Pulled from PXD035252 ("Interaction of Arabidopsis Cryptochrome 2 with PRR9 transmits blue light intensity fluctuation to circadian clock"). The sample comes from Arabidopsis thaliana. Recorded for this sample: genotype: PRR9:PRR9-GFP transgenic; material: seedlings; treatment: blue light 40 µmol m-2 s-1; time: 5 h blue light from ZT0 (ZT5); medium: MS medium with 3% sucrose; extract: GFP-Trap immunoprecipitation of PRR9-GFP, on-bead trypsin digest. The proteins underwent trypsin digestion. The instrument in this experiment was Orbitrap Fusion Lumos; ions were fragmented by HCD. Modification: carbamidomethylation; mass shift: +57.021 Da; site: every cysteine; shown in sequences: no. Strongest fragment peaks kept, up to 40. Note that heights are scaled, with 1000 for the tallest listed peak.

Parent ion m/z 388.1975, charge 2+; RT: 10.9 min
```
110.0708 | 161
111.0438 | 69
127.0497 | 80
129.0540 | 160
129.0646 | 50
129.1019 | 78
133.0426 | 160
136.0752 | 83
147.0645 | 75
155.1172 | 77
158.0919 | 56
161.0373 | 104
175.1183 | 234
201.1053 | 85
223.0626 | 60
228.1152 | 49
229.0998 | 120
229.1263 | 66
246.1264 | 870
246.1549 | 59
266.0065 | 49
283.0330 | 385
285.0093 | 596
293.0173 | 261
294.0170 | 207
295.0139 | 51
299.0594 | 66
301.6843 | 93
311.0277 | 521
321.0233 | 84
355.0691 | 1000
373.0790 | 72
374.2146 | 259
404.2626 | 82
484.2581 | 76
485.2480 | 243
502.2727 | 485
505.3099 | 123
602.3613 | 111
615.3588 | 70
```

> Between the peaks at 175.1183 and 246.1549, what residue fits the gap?
A difference of 71.0366 is observed; it matches alanine (A), residue mass 71.0371.

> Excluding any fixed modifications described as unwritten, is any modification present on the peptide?
No, none to report.

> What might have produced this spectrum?
- CIQGAAR - secure, 99%

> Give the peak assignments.
y1 +R	175.12
y2 +A	246.15
y4 +GA	374.21
y5 +Q	502.27
y6 +I	615.36
y1-NH3	158.09
y2-NH3	229.13
y5-NH3	485.25
a1	133.04
a2	246.13

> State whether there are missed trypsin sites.
Count: 0.

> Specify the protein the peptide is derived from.
Non-specific lipid-transfer protein 1 (LTP1, Q42589), residues 76 to 82; it is shared, with other genes numbering 2.

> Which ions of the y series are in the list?
y1, y2, y4, y5 and y6.